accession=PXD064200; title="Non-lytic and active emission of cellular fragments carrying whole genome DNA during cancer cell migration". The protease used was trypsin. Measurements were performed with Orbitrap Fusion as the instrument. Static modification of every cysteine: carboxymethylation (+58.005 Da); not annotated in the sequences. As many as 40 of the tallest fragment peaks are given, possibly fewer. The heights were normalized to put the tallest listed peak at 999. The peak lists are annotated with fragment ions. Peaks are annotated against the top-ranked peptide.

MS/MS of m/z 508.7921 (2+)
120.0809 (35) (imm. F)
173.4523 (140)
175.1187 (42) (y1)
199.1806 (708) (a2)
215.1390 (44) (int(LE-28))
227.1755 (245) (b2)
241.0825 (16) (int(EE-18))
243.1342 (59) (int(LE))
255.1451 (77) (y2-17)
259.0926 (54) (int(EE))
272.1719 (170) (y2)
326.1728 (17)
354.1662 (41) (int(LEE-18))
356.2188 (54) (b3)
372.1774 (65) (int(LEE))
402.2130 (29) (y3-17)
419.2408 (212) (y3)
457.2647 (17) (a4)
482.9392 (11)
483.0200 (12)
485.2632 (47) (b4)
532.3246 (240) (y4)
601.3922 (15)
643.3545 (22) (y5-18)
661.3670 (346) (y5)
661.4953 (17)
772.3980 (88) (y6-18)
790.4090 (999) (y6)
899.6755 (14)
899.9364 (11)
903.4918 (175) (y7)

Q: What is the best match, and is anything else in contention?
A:
1. LLEEIFPR (prob. 99%)

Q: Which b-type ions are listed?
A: b2, b3 and b4.

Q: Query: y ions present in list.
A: y1, y2, y3, y4, y5, y6 and y7.

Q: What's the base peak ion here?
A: The peak at m/z 790.4090 comes from y6, that is, the last 6 residues (EEIFPR), charge 1+.